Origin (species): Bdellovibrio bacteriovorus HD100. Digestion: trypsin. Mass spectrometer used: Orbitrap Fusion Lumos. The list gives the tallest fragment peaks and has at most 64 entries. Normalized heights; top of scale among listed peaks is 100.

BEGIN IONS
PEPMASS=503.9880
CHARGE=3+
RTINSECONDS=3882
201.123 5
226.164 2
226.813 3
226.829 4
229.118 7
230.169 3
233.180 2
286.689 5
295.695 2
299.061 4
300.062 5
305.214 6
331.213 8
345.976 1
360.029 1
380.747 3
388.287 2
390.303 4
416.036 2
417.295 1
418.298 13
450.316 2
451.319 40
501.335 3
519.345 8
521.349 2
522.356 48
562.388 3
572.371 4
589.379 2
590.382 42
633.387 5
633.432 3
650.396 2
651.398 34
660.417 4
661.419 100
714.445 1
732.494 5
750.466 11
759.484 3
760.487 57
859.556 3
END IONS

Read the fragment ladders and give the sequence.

The 3+ precursor at m/z 503.9880 corresponds to a neutral mass of 1508.942 Da.

Here is the y series, read from the C-terminus and starting from water plus a proton (19.018):
y1 451.319: +432.301 = K(+304.21)
y2 522.356: +71.037 = A
y3 651.398: +129.042 = E
y4 750.466: +99.068 = V
Last y ion to whole peptide (MH+): 759.48 = an unassigned stretch

Stepping through the b ions from the N-terminus, beginning from a proton (1.007):
b1 418.298: +417.291 = L/I with the terminal +304.21
b2 519.345: +101.047 = T
b3 590.382: +71.037 = A
b4 661.419: +71.037 = A
b5 760.487: +99.068 = V
b6 859.556: +99.069 = V
Subtracting water and the last b ion from MH+: 632.38 = an unassigned stretch

It matches [TMTpro]-ITAAVVEAK[TMTpro], which is 1508.942 Da by calculation. These steps cannot tell L from I.

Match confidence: 0.99
Marked peaks: y1 = 451.319, y1^2 = 226.164, y2 = 522.356, y3 = 651.398, y4 = 750.466, b1 = 418.298, b2 = 519.345, b3 = 590.382, b4 = 661.419, b5 = 760.487, b6 = 859.556, y3-18 = 633.387, b2-18 = 501.335, b3-18 = 572.371, a1 = 390.303, a3 = 562.388, a5 = 732.494, internal-VE-28 = 201.123, internal-VE = 229.118, cleaved tag = 305.214